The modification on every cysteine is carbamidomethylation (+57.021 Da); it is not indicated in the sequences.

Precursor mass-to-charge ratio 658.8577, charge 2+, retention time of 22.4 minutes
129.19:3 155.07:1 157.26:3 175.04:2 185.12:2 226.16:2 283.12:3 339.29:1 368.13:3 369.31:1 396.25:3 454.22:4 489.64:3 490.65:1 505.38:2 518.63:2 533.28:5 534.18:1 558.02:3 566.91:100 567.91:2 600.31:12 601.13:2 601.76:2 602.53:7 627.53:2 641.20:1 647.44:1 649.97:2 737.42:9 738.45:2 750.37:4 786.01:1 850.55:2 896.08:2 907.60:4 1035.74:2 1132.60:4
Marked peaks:
y1: 175.04
y5: 600.31
y6: 737.42
y8: 907.60
y8++: 454.22
y9++: 489.64
y11: 1132.60
y11++: 566.91
y12++: 602.53
b2: 185.12
y5 isotope: 601.13
y6 isotope: 738.45
Shortlist:
1. LAPGAGIHPQAER [99%]
Mods: none
Formula: C57H93N19O17
Calculated monoisotopic mass: 1315.6997 Da
Precursor mass error: +0.9 ppm
Cleavages seen: 7 of 12
Stretches of unproven order: P3-G4, G6-I7, P9-E12

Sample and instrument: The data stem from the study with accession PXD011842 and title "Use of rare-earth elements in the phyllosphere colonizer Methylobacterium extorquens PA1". Origin (species): Methylorubrum extorquens PA1. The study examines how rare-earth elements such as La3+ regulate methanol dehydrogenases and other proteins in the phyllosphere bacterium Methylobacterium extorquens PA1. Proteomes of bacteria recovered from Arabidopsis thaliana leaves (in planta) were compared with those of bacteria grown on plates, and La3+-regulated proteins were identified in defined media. Conditions of this sample: strain: PA1; material: bacterial cells. Digestion protease: trypsin. MS instrument: Orbitrap Fusion | fragmentation: HCD. Low-resolution MS/MS; allow 0.5 m/z on fragment masses.